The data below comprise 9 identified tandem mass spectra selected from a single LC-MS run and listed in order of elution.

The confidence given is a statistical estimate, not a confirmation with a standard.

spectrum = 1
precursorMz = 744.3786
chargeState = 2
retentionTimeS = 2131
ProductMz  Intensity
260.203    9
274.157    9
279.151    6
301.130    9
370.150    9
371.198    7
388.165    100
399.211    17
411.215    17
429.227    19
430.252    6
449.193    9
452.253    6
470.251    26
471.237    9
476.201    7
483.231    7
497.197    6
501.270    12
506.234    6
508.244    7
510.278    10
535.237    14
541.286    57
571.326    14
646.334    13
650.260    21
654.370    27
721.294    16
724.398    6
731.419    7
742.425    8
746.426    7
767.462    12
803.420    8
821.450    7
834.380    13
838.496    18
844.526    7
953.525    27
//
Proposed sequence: SHYFDALLAAHSR
Assignment confidence: 98%
Modifications: none
Calculated mass: 1486.7317 Da
Bonds covered: 8 of 12
Residues whose order the peaks leave open: S1-Y3, H11-R13
Peak annotations: 388.165 (b3), 541.286 (y5), 953.525 (y9), 654.370 (y6), 470.251 (y4), 650.260 (b5), 838.496 (y8), 399.211 (y3), 721.294 (b6), 535.237 (b4), 834.380 (b7), 767.462 (y7), 301.130 (internal HY), 370.150 (b3-H2O)

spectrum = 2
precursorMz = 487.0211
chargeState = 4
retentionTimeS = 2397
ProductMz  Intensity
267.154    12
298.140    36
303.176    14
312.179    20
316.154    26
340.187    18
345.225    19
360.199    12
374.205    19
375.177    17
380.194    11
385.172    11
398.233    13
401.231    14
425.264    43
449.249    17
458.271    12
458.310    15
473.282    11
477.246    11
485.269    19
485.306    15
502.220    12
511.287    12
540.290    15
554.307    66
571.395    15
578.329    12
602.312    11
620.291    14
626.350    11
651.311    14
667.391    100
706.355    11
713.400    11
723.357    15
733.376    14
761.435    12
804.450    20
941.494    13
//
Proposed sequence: SLDLSSKAPELHLEIHR
Assignment confidence: 90%
Modifications: none
Calculated mass: 1944.0429 Da
Bonds covered: 6 of 16
Residues whose order the peaks leave open: S1-D3, L4-L11, H16-R17
Peak annotations: 667.391 (y5), 554.307 (y4), 425.264 (y3), 298.140 (b3-H2O), 316.154 (b3), 804.450 (y6), 312.179 (y2), 374.205 (internal SSKA), 340.187 (internal PEL), 477.246 (internal PELH), 380.194 (internal ELH)

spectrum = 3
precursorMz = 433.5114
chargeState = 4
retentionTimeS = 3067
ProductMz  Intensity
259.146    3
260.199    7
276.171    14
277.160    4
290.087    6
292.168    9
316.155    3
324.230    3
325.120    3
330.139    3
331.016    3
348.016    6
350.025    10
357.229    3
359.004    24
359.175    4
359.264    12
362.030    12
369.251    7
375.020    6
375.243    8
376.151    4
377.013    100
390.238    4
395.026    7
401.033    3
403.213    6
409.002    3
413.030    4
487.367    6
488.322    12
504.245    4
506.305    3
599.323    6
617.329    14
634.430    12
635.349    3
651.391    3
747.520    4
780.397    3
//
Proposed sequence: SVETYKIYIFKVLK
Assignment confidence: 90%
Modifications: none
Calculated mass: 1730.0018 Da
Bonds covered: 6 of 13
Residues whose order the peaks leave open: S1-E3, T4-Y8, L13-K14
Peak annotations: 359.264 (y3), 634.430 (y5), 260.199 (y2), 487.367 (y4), 747.520 (y6), 316.155 (b3)

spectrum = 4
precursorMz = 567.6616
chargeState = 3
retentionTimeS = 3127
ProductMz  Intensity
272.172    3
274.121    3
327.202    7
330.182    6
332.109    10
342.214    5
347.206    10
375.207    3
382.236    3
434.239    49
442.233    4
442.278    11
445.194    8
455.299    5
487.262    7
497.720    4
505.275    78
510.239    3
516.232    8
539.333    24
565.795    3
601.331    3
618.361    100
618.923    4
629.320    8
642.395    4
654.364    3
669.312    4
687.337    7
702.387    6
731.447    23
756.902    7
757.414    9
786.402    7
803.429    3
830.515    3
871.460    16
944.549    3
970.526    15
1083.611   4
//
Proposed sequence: AISDEIKNVIIASATR
Assignment confidence: 99%
Modifications: none
Calculated mass: 1699.9468 Da
Bonds covered: 9 of 15
Residues whose order the peaks leave open: A1-E5, A14-R16
Peak annotations: 618.361 (y6), 505.275 (y5), 434.239 (y4), 731.447 (y7), 871.460 (b8), 970.526 (b9), 347.206 (y3), 332.109 (internal SDE), 757.414 (b7), 629.320 (b6), 445.194 (internal ISDE), 516.232 (b5), 487.262 (y5-H2O), 327.202 (internal NVI), 330.182 (y3-NH3), 342.214 (internal KNV), 455.299 (internal IKNV), 1083.611 (b10), 830.515 (y8), 601.331 (y6-NH3)

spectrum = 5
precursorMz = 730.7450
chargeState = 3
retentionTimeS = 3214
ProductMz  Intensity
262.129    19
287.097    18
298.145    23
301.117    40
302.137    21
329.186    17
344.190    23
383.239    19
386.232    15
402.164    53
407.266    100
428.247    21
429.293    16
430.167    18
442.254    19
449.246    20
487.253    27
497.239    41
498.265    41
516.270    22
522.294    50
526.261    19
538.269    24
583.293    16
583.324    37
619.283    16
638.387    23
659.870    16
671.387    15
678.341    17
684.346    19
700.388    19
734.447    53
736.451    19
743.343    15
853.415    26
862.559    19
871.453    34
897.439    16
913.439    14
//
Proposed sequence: ANDTIKLDLETNKIVDFIK
Assignment confidence: 90%
Modifications: none
Calculated mass: 2189.1943 Da
Bonds covered: 6 of 18
Residues whose order the peaks leave open: A1-D3, I5-D8, L9-K13, I14-V15, F17-K19
Peak annotations: 407.266 (y3), 402.164 (b4), 734.447 (y6), 522.294 (y4), 497.239 (b5-H2O), 301.117 (b3), 871.453 (b8)

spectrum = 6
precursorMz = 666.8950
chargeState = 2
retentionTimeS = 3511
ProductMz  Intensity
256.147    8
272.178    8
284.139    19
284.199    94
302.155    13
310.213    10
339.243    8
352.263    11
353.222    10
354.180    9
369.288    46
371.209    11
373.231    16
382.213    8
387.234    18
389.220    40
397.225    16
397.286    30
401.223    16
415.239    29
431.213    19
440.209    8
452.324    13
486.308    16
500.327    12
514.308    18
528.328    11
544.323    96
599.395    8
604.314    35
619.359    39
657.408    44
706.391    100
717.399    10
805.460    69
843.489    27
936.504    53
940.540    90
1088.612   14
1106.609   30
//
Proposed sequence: LLGLMVSPFVTR
Assignment confidence: 99%
Modifications: none
Calculated mass: 1331.7635 Da
Bonds covered: 6 of 11
Residues whose order the peaks leave open: P8-R12
Peak annotations: 706.391 (y6), 284.199 (b3), 940.540 (b9-H2O), 805.460 (y7), 936.504 (y8), 369.288 (a4), 619.359 (y5), 1106.609 (y10), 397.286 (b4), 415.239 (internal LGLM), 401.223 (internal GLMV), 1088.612 (y10-H2O), 302.155 (internal GLM), 500.327 (a5), 528.328 (b5)

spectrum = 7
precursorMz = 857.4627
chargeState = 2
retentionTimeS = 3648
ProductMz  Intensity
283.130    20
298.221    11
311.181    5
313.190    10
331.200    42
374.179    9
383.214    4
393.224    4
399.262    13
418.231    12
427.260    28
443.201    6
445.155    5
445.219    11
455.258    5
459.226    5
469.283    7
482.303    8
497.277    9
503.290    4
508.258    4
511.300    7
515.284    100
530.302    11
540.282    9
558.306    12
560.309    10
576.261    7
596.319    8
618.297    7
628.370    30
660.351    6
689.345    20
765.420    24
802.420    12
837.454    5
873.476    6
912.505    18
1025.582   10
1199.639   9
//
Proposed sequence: ALLEMMIFHLPSPSK
Assignment confidence: 99%
Modifications: none
Calculated mass: 1712.8994 Da
Bonds covered: 9 of 14
Residues whose order the peaks leave open: A1-E4, P13-K15
Peak annotations: 515.284 (y5), 331.200 (y3), 628.370 (y6), 427.260 (b4), 765.420 (y7), 689.345 (b6), 912.505 (y8), 399.262 (a4), 558.306 (b5), 418.231 (y4), 802.420 (b7), 530.302 (a5), 1025.582 (y9), 313.190 (y3-H2O), 1199.639 (b10), 374.179 (internal LEM), 497.277 (y5-H2O), 540.282 (b5-H2O), 383.214 (y7++)

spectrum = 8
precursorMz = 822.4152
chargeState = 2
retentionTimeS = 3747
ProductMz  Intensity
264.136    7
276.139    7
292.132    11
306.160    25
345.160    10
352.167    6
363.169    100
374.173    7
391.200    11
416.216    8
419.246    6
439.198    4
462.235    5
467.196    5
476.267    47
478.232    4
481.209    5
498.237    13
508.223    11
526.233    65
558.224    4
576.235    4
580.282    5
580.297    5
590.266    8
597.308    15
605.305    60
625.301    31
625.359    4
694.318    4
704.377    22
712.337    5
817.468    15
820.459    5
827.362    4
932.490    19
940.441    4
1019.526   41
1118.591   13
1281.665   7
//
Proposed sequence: SFQYVSDLVEGLMR
Assignment confidence: 99%
Modifications: none
Calculated mass: 1642.8025 Da
Bonds covered: 10 of 13
Residues whose order the peaks leave open: S1-Q3, M13-R14
Peak annotations: 363.169 (b3), 526.233 (b4), 605.305 (y5), 476.267 (y4), 1019.526 (y9), 625.301 (b5), 306.160 (y2), 704.377 (y6), 932.490 (y8), 817.468 (y7), 597.308 (a5), 498.237 (a4), 1118.591 (y10), 292.132 (internal QY), 391.200 (internal QYV), 508.223 (b4-H2O), 345.160 (b3-H2O), 264.136 (internal QY-CO), 1281.665 (y11), 419.246 (y3), 712.337 (b6), 478.232 (internal QYVS), 694.318 (b6-H2O), 439.198 (internal FQY), 940.441 (b8), 827.362 (b7)

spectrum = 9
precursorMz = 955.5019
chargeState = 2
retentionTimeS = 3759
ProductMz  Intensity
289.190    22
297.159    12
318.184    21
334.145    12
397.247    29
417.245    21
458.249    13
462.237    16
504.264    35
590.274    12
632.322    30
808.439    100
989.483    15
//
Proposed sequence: GIFWQEDIIPFFQAAK
Assignment confidence: 90%
Modifications: none
Calculated mass: 1908.9774 Da
Bonds covered: 7 of 15
Residues whose order the peaks leave open: G1-F3, E6-I8, P10-F12, A14-K16
Peak annotations: 808.439 (y7), 504.264 (b4), 632.322 (b5), 289.190 (y3), 417.245 (y4), 318.184 (b3), 989.483 (b8)

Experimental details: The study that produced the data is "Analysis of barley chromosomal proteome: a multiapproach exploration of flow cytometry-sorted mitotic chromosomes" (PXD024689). Organism(s): Hordeum vulgare. Formaldehyde-fixed flow-sorted chromosomes were decrosslinked by heat, DNA digested by nuclease, proteins digested with trypsin in-gel or in-solution, peptides fractionated by SCX or reversed-phase microgradient, then nanoLC-MS/MS on a maXis UHR-Q-TOF, top-5 data-dependent CID. Conditions of this sample: strain: Morex. Proteolysis: trypsin. Mass spectrometer: maXis.